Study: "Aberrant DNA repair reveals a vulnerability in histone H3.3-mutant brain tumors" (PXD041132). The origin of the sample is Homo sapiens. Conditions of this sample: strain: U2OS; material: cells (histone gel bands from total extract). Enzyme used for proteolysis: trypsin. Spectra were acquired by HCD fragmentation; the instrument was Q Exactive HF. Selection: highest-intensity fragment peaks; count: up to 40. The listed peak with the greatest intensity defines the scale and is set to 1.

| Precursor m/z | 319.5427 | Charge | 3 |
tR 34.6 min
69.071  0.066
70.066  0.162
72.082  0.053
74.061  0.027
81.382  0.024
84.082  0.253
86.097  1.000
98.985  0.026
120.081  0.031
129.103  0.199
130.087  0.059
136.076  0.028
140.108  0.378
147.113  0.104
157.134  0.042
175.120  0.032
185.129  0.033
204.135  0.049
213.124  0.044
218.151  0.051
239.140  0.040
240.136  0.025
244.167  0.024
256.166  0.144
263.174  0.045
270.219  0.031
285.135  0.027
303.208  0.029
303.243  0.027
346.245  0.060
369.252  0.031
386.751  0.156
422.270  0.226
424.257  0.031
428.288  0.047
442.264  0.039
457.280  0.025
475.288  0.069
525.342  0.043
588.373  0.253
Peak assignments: 147.113 = y1 +K, 74.061 = y1(2+), 218.151 = y2 +A, 346.245 = y3 +K, 475.288 = y4 +E, 588.373 = y5 +L, 386.751 = y6(2+) +K(+56.03), 422.270 = y7(2+) +A, 185.129 = b2 +IA, 369.252 = b3 +K(+56.03), 129.103 = y1-H2O, 130.087 = y1-NH3, 457.280 = y4-H2O, 157.134 = a2, 256.166 = AK(+56.03) internal, 442.264 = LEKA internal, 84.082 = immonium K-NH3, 86.097 = immonium L/I
Suggested sequence: IAK(+56.03)LEKAK [strong, 90%]
Modified residues: propionylation on K3
Chemical formula: C44H81N11O12
Theoretical neutral mass: 955.6066 Da
Precursor mass error: -0.4 ppm
Backbone bonds with an ion: 7 of 7
Protein: Large ribosomal subunit protein eL8 (RPL7A, P62424)
Location: 250-257
Organism: Homo sapiens
Observed mass: 955.606 Da